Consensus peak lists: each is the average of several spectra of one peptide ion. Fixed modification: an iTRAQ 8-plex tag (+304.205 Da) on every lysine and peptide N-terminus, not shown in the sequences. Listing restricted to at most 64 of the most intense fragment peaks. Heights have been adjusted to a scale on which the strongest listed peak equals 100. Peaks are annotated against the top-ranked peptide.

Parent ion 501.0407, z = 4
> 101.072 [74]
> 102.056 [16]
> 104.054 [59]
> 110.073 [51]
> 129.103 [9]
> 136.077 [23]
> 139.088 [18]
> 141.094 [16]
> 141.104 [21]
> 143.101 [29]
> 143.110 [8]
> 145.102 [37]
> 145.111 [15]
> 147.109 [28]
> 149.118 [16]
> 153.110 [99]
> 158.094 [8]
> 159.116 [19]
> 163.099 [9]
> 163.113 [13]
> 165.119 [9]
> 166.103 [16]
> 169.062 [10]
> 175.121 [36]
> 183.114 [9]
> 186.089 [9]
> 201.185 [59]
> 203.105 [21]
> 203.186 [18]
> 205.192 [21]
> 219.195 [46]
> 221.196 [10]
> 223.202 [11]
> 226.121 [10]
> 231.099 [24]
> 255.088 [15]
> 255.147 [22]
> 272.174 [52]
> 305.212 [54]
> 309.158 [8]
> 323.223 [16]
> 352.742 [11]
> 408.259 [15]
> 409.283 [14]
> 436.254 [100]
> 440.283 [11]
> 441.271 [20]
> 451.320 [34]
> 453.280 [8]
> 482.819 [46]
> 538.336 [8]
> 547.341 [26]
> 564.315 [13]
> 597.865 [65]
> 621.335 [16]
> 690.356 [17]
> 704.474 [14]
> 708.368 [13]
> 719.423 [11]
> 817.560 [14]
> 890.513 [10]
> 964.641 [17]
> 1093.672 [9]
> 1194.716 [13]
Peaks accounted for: imm Q 101.07; imm E 102.06; imm M 104.05; y(1)-17 158.09; y(1) 175.12; y(2)-17 255.15; y(2) 272.17; tag ion 305.21; y(3)^2 352.74; a(1) 408.26; y(4)^2 409.28; b(1) 436.25; y(5)^2 482.82; y(6)-18^2 538.34; y(6)^2 547.34; b(2) 564.32; y(7)^2 597.87; b(3) 621.34; b(4)-18 690.36; y(3) 704.47; b(4) 708.37; y(10)^2 719.42; y(4) 817.56; y(5) 964.64; y(6) 1093.67; y(7) 1194.72
Suggested sequence: MQGSVTEFLKPR (confident)
Mods: only the fixed ones | Molecular formula: C75[13C]14H149N23[15N]2O24S | Explained intensity: 48% | Cleavages seen: 11 of 11 | Protein match: DNA-directed RNA polymerase subunit alpha (rpoA, P0A7Z4) | Location: 1-12 | Species: Escherichia coli

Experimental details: The sample was obtained from Escherichia coli. Ions fragmented via HCD.